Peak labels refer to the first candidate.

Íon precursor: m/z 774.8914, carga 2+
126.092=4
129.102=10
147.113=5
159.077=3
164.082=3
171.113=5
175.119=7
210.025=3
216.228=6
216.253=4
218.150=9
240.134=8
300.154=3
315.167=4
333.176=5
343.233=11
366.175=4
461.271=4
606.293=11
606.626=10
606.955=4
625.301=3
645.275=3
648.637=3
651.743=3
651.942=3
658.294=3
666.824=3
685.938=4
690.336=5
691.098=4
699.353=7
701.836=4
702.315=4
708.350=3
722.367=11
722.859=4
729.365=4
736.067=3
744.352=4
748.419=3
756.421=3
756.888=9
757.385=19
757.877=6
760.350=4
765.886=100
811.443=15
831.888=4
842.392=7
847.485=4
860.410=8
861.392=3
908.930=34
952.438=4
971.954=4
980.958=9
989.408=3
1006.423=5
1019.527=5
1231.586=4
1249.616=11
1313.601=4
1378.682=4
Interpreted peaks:
129.102  y1-H2O
147.113  y1
171.113  b1
218.150  y2
300.154  b2
315.167  y3-H2O
333.176  y3
461.271  y4
701.836  b13 2+
748.419  y7
765.886  p-H2O 2+
847.485  y8
1019.527  y10
1249.616  y12
Match: [Acetyl]-KETEGDVTSVKDAK (prob. 0.90)
Mods: acetylation on the N-terminus; Calculated mass: 1547.7679 Da; Mass error: +0.2 ppm; Explained intensity: 36%; Bonds covered: 9 of 13; Order not shown by the fragments: T3-E4, G5-D6, T8-V10

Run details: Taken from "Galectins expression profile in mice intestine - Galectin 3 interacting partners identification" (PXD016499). The biological material was derived from Mus musculus. The sample: strain: C57BL/6; material: jejunum enterocytes. Digestion of the proteins employed trypsin. Dissociation method: HCD.